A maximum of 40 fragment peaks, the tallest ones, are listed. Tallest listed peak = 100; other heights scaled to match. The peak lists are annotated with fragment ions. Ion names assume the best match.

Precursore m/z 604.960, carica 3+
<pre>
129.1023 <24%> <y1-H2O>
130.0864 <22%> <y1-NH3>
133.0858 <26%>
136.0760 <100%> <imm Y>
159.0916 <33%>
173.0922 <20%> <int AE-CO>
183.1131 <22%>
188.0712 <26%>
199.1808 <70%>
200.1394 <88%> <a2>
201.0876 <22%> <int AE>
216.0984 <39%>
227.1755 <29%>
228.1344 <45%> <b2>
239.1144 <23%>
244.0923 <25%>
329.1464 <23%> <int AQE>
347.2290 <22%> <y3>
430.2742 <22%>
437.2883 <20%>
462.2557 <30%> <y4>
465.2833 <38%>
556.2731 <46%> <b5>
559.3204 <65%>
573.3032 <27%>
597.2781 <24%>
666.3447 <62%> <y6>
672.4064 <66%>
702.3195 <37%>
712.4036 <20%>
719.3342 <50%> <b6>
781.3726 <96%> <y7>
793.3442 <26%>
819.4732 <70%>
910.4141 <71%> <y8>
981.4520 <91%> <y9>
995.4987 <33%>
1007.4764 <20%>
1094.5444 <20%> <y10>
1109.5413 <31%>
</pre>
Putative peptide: NIAQEYLAEN[+0.9840]GFDTVK, firm
PTMs: deamidation on N10; Molecular formula: C80H121N19O29; Calculated monoisotopic mass: 1811.8578 Da; Share of listed intensity explained: 51%

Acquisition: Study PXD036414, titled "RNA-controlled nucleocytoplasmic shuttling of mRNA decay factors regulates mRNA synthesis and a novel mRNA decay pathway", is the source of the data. Biological source: Saccharomyces cerevisiae. The sample: treatment: anti-FLAG pull-down (bait Xrn1-FLAG); extract: SDS-PAGE in-gel tryptic digest. The proteins underwent trypsin digestion. Mass spectrometer Q Exactive, fragmentation HCD.